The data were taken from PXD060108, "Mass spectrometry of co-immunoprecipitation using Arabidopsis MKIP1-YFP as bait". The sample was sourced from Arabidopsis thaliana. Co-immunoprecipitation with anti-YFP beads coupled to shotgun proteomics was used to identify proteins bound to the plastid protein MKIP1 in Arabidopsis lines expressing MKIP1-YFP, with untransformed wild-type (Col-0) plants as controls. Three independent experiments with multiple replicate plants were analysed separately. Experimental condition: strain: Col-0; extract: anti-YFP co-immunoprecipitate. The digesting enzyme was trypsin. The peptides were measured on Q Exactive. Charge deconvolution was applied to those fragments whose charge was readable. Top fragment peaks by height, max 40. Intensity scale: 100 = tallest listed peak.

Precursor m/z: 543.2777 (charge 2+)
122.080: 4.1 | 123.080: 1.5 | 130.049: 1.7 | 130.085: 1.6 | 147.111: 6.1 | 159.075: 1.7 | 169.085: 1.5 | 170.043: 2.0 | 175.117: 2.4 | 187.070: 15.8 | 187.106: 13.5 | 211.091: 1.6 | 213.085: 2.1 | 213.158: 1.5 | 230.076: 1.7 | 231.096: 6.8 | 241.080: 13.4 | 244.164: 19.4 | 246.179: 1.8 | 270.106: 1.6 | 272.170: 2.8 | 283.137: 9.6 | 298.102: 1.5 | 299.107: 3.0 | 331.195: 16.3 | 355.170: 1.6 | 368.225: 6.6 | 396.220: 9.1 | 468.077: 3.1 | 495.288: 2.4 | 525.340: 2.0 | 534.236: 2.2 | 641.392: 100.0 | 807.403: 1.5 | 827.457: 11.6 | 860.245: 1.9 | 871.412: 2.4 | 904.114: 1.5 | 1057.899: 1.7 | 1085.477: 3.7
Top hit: EEGEPGQIVK (probable)
PTMs: none | Molecular formula: C46H76N12O18 | Calculated mass: 1084.5401 Da | Precursor mass error: +0.7 ppm | Matched intensity: 56% | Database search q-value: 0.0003 | Measured neutral mass: 1084.541 Da
Marked peaks:
- 130.085: y1-NH3
- 147.111: y1
- 159.075: EG-CO internal
- 187.070: EG internal
- 213.158: IV internal
- 231.096: a2
- 241.080: b2-H2O
- 246.179: y2
- 298.102: b3-H2O
- 641.392: y6
- 827.457: y8